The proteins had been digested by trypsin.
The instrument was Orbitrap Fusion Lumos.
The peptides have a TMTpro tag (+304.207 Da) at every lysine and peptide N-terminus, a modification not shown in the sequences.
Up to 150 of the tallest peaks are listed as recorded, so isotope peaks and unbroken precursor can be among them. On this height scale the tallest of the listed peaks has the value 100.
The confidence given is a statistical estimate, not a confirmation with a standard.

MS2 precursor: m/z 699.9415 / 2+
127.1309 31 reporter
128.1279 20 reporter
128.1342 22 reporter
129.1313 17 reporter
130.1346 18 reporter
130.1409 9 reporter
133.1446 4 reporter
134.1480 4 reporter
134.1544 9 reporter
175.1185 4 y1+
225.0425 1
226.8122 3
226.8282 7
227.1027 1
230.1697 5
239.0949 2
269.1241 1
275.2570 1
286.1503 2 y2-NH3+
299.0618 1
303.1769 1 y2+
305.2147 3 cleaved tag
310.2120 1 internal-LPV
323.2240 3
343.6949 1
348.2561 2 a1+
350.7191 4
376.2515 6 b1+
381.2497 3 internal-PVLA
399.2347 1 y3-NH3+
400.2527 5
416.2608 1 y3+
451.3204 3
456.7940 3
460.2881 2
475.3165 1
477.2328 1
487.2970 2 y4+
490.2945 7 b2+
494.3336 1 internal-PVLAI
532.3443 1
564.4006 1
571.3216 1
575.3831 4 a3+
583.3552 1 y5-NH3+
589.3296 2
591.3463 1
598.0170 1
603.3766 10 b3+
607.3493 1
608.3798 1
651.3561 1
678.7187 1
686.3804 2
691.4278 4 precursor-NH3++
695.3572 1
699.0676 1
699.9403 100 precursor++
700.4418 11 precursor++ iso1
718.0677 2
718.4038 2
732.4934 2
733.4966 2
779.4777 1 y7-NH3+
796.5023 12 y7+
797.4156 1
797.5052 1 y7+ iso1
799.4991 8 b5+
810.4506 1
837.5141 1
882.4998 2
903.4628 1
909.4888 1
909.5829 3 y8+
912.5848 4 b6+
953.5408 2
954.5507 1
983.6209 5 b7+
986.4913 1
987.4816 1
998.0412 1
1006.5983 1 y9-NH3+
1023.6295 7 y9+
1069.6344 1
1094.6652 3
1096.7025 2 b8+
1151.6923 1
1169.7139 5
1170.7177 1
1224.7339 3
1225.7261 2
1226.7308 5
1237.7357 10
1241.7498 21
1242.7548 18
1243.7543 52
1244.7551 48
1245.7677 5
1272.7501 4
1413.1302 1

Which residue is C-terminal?
Arginine, R.

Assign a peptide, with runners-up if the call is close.
ANLPVLAIQR
Match probability: 0.99
Alternative assignments: none close

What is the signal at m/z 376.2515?
That's b1+ at m/z 376.2515, in other words the first residue (A), charge 1+.